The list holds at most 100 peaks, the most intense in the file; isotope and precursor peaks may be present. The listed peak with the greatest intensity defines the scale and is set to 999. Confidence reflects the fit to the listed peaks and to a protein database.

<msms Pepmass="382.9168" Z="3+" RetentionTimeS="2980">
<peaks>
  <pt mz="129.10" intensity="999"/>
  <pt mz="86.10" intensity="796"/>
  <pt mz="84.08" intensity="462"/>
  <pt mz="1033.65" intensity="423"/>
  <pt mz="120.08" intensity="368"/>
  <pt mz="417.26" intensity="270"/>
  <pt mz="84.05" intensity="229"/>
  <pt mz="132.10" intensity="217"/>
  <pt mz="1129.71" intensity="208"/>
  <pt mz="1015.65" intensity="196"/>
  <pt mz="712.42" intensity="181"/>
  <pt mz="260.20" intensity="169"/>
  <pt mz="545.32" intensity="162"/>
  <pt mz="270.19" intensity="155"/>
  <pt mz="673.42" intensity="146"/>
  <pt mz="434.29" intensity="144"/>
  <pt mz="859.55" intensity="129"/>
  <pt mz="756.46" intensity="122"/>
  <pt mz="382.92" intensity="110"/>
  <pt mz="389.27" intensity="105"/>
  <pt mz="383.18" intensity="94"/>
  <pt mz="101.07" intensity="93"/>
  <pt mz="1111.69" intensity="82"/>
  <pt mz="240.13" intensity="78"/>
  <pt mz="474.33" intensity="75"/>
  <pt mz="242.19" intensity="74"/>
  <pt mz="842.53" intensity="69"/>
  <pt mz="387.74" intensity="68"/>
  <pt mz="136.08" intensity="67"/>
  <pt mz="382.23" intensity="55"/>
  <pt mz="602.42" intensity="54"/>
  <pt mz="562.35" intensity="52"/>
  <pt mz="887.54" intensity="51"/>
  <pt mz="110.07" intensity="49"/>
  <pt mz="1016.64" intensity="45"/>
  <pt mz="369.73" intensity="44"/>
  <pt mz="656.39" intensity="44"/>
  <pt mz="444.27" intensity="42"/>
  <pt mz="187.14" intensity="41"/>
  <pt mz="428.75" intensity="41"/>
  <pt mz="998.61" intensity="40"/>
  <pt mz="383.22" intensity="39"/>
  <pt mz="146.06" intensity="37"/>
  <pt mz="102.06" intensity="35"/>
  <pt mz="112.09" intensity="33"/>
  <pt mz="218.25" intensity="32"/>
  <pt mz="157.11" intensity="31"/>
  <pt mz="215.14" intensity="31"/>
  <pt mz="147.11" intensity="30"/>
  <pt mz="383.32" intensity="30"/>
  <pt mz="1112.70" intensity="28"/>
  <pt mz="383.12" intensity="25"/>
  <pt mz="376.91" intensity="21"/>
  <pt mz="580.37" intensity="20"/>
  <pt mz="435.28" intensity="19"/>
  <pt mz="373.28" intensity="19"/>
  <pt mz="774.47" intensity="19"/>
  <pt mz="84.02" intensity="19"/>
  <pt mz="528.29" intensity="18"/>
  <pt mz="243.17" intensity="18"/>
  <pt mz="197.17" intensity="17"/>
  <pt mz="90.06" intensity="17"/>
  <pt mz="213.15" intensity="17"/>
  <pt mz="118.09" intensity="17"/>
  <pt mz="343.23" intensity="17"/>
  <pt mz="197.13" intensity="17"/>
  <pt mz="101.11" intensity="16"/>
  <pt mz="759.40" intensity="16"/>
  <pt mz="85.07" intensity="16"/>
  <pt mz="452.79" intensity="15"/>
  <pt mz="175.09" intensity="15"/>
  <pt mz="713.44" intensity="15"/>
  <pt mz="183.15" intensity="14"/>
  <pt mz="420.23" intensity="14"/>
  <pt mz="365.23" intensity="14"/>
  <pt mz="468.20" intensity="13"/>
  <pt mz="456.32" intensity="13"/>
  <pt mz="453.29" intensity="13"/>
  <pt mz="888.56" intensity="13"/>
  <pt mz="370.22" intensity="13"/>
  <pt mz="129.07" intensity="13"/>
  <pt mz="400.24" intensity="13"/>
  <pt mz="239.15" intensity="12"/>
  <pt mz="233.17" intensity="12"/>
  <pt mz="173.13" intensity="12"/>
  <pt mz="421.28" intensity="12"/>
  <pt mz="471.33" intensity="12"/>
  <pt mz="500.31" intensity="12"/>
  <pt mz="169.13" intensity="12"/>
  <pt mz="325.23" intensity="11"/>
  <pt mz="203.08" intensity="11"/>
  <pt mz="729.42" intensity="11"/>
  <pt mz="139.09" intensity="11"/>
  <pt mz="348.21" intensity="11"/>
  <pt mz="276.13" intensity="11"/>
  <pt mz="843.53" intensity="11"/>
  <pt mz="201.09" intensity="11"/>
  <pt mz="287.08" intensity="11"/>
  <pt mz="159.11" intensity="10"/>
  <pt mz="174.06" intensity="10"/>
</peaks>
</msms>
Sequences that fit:
1. RLFQKTLKL (99%)
Mass error: +0.1 ppm
Backbone bonds with an ion: 7 of 8
Source protein: FIGNL1-interacting regulator of recombination and mitosis (FIRRM, Q9NSG2)
Position in protein: 240-248
Protein's organism: Homo sapiens
Observed mass: 1145.729 Da
Residues the ladder does not order: R1-L2
Peak annotations: 132.10 (y1) | 260.20 (y2) | 373.28 (y3) | 187.14 (y3²⁺) | 474.33 (y4) | 602.42 (y5) | 270.19 (b2) | 417.26 (b3) | 545.32 (b4) | 673.42 (b5) | 774.47 (b6) | 387.74 (b6²⁺) | 887.54 (b7) | 1015.65 (b8) | 242.19 (y2-H2O) | 243.17 (y2-NH3) | 456.32 (y4-H2O) | 400.24 (b3-NH3) | 656.39 (b5-NH3) | 756.46 (b6-H2O) | 389.27 (a3) | 859.55 (a7) | 376.91 (precursor-H2O³⁺) | 382.92 (precursor³⁺) | 197.13 (internal TL-H2O) | 215.14 (internal TL) | 276.13 (internal FQ) | 343.23 (internal KTL) | 471.33 (internal KTLK) | 84.05 (Q-NH3 immonium) | 84.08 (K-NH3 immonium) | 86.10 (L/I immonium) | 101.07 (Q immonium) | 101.11 (K immonium) | 112.09 (R-NH3 immonium) | 120.08 (F immonium)

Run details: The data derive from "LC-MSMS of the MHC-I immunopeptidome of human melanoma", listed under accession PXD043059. The specimen is from Homo sapiens. The sample: extract: MHC class I immunoprecipitated peptides. The peptides were analyzed without enzymatic digestion. The peptides were measured on orbitrap.